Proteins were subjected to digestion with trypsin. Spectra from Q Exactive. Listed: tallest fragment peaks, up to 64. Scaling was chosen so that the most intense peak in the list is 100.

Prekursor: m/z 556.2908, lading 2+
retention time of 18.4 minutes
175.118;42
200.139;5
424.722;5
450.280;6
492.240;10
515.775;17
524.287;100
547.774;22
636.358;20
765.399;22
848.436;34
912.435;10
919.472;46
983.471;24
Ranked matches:
#1 KAM(ox)EWFKR - 0.99
Monoisotopic mass: 1110.5644 Da
Intensity explained: 94%
Bonds covered: 6 of 7
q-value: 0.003
Order not fixed by the main ion series: F6-K7
Peak assignments:
y1	175.118
y3	450.280
y4	636.358
y5	765.399
y6	912.435
y7	983.471
y7++	492.240
b2	200.139
y6-CH4SO	848.436
y7-CH4SO	919.472
parent-CH4SO++	524.287
parent-NH3++	547.774